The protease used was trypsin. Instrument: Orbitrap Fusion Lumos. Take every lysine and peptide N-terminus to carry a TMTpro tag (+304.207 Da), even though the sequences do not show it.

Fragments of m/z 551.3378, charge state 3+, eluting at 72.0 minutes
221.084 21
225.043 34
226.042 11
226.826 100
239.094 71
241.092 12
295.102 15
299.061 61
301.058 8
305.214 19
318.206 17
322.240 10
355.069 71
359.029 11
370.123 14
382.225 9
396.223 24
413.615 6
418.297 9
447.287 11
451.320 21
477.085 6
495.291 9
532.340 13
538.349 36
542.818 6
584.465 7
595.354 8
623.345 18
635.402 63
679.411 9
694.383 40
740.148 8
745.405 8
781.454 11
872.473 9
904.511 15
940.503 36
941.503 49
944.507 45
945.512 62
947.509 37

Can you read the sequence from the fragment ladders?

In neutral form, the 3+ precursor at m/z 551.3378 has a mass of 1650.992 Da.

y ions: C-terminus first, starting mass water plus a proton (19.018):
y1 451.320: +432.302 = K(+304.21)
y2 538.349: +87.029 = S
y3 635.402: +97.053 = P
From the last y ion to the intact peptide (MH+): 1016.60 = an unassigned stretch

b series from the N-terminal end, starting value H+ (1.007):
b1 495.291: +494.284 = W(+3.99) with the terminal +304.21
b2 623.345: +128.054 = Q
b3 694.383: +71.038 = A
b5 904.511: +210.128 = a gap consistent with L/I + P

Joining the ladders at b 904.511 and y 635.402: 113.09 = L/I

Together the steps give W[Trp->Kynurenin]QA[210.128]LPSK, with each open stretch written as its mass. L stands for leucine or isoleucine, which have the same mass.

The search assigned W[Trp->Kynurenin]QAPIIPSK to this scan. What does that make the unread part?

PI weighs 210.137, for the gap of 210.128.
Whole peptide: calculated 1650.995 Da, measured 1650.992.

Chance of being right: 90%
What each peak is: 305.21 -> cleaved tag; 318.21 -> y3++; 451.32 -> y1+; 495.29 -> b1+; 538.35 -> y2+; 595.35 -> a2+; 623.35 -> b2+; 635.40 -> y3+; 694.38 -> b3+; 904.51 -> b5+